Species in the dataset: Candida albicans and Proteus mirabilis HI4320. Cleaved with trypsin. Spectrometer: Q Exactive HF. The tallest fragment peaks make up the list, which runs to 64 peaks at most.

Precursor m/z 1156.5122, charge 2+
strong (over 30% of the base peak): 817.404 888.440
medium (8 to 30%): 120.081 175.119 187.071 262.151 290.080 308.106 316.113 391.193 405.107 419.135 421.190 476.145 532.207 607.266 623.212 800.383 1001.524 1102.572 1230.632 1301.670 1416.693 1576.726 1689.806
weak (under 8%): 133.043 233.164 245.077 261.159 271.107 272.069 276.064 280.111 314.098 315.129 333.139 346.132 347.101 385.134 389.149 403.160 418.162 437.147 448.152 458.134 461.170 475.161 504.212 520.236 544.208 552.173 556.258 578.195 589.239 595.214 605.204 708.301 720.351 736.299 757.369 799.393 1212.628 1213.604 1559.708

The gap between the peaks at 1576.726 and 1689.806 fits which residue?
A residue mass of 113.084, that of leucine or isoleucine (L/I), matches the observed gap of 113.080.

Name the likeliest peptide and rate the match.
- ADEC[Carbamidomethyl]FIC[Carbamidomethyl]DAQTLAPLSEESR, probability 0.99

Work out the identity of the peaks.
y1 175.119, y2 262.151, y3 391.193, y4 520.236, y5 607.266, y6 720.351, y7 817.404, y8 888.440, y9 1001.524, y10 1102.572, y11 1230.632, y12 1301.670, y13 1416.693, y14 1576.726, y15 1689.806, b2 187.071, b3 316.113, b4 476.145, b5 623.212, b6 736.299, y7-18 799.393, y7-17 800.383, y11-18 1212.628, y11-17 1213.604, y14-17 1559.708, b4-18 458.134, b5-18 605.204, a4 448.152, a5 595.214, a6 708.301, internal FI-28 233.164, internal DE 245.077, internal FI 261.159, internal EC[Carbamidomethyl]-18 272.069, internal C[Carbamidomethyl]D 276.064, internal C[Carbamidomethyl]F-28 280.111, internal EC[Carbamidomethyl] 290.080, internal C[Carbamidomethyl]F 308.106, internal DAQ 315.129, internal C[Carbamidomethyl]DA 347.101, internal IC[Carbamidomethyl]D 389.149, internal DEC[Carbamidomethyl] 405.107, internal EC[Carbamidomethyl]F-18 419.135, internal C[Carbamidomethyl]FI 421.190, internal EC[Carbamidomethyl]F 437.147, internal C[Carbamidomethyl]DAQ 475.161, internal DEC[Carbamidomethyl]F 552.173, internal PLSEE 556.258, imm(F) 120.081, imm(C(cam)) 133.043

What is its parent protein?
Pantothenate synthetase (panC, B4EUD2, Proteus mirabilis), residues 240 to 259.

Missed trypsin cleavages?
It has none.

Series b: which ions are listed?
b2, b3, b4, b5 and b6.

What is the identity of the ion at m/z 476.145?
The ion at m/z 476.145 is b4, corresponding to the first 4 residues (ADEC), charge 1+.